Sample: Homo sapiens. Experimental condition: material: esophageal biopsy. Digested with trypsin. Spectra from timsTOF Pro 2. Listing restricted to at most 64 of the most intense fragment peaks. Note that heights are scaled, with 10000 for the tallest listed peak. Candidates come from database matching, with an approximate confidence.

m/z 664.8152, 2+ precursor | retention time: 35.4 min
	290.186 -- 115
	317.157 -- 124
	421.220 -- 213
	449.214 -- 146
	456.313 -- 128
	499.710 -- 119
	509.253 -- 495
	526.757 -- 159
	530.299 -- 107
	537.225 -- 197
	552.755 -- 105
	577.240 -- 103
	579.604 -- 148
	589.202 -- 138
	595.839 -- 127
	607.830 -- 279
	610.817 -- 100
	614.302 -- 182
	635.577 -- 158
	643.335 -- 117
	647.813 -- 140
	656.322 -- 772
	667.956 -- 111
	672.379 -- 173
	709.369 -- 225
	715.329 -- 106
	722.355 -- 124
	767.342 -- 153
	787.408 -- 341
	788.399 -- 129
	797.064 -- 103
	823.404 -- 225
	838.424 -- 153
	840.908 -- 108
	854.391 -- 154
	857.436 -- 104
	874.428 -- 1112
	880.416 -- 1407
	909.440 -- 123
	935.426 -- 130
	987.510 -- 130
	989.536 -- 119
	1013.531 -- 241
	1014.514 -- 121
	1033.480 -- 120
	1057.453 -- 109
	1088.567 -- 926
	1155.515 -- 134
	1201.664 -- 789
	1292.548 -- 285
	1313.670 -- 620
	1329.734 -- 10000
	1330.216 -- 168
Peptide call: (pyro)-QISHGNFSTQAR [90%]
PTMs: cyclisation to pyroglutamate on the N-terminus | Calculated monoisotopic mass: 1327.6269 Da | Intensity explained: 14% | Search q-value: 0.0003 | Source protein: Tuftelin (TUFT1, Q9NNX1) | Protein positions: 351-362 | Order not fixed by the main ion series: Q1-I2, T9-R12
Ions assigned: y8 = 880.416 | y9(2+) = 509.253 | y7 = 823.404 | y6 = 709.369 | a4 = 421.220 | b8 = 854.391 | b7 = 767.342 | b4 = 449.214 | y10(2+) = 552.755